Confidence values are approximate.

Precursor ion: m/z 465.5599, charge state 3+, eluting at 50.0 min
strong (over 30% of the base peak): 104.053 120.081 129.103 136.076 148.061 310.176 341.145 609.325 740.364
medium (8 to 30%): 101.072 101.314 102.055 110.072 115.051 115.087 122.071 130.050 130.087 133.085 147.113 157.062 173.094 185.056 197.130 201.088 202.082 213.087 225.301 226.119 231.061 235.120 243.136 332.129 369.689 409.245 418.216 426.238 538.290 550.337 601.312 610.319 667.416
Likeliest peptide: SNPQDIMAEVYK
P(correct): 0.99
PTMs: none | Elemental formula: C60H95N15O21S | Calculated monoisotopic mass: 1393.6548 Da | Error: +2.2 ppm | Explained intensity: 49% | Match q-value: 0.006 | Stretches of unproven order: S1-N2, P3-I6
Ions assigned: 147.113 y1; 310.176 y2; 409.245 y3; 538.290 y4; 609.325 y5; 740.364 y6; 202.082 b2; 129.103 y1-H2O; 130.087 y1-NH3; 185.056 b2-NH3; 332.129 MAE internal; 341.145 PQD internal; 101.072 imm(Q); 102.055 imm(E); 104.053 imm(M); 136.076 imm(Y)

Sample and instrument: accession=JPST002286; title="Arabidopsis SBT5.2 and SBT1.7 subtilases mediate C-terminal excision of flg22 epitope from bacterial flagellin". Sample conditions: organism: Arabidopsis thaliana; strain: Columbia; material: submerged culture medium; genotype: wild type; medium: B5 liquid medium with 1% sucrose; extract: Lys-C/trypsin digest. For digestion, trypsin was used. Run on Q Exactive, fragmented with HCD.